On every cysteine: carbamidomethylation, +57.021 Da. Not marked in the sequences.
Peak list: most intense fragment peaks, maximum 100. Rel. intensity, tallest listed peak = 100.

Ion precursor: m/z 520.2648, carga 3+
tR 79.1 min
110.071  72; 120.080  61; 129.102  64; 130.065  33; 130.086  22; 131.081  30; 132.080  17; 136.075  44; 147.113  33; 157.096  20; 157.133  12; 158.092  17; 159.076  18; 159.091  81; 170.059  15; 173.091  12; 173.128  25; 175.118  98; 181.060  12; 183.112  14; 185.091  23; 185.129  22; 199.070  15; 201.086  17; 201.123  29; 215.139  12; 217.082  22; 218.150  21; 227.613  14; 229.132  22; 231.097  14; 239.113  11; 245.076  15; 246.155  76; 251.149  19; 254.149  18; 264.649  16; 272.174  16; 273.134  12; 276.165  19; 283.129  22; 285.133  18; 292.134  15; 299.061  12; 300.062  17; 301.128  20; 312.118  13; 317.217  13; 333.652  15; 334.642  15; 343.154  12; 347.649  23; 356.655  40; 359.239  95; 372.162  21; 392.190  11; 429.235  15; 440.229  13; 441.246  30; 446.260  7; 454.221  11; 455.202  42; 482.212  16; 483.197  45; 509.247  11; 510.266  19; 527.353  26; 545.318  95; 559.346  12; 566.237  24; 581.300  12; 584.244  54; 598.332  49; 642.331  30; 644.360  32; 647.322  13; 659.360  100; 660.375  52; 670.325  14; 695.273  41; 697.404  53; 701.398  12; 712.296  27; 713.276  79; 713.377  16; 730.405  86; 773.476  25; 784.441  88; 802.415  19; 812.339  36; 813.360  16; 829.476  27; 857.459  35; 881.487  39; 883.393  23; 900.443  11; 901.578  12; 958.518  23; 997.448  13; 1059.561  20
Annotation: 175.118: y(1) +R, 246.155: y(2) +A, 359.239: y(3) +I, 545.318: y(4) +W, 659.360: y(5) +N, 730.405: y(6) +A, 829.476: y(7) +V, 958.518: y(8) +E, 1059.561: y(9) +T, 158.092: y(1)-NH3, 229.132: y(2)-NH3, 264.649: y(4)-NH3++, 642.331: y(5)-NH3, 713.377: y(6)-NH3, 199.070: b(2)-NH3, 482.212: b(4)-H2O, 483.197: b(4)-NH3, 584.244: b(5)-NH3, 292.134: b(5)-H2O++, 712.296: b(6)-H2O, 356.655: b(6)-H2O++, 883.393: b(8)-NH3, 997.448: b(9)-NH3, 157.133: internal IA-CO, 185.129: internal IA, 231.097: internal TE, 239.113: internal HT, 273.134: internal NW-CO, 285.133: internal FH, 301.128: internal NW, 110.071: imm. H, 120.080: imm. F, 159.091: imm. W
Likeliest peptide: QSFHTEVANWIAR
Est. probability: 99%
Next best: none
Modified residues: none
Error: +2.4 ppm
Matched intensity: 45%
Cleavages seen: 9 of 12
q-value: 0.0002
Protein's organism: Mytilus edulis
Likely co-fragmented peptide: ASLAEADKITLEVAK [z=3] - 147.113: y(1), 159.076: b(2), 218.150: y(2), 317.217: y(3), 446.260: y(4), 559.346: y(5), 773.476: y(7)

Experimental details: Source species: Mytilus edulis. Sample details: material: digestive gland mitochondria; extract: phosphoprotein enrichment; treatment: normoxic control. Digestion enzyme: trypsin. Acquisition was done on Q Exactive.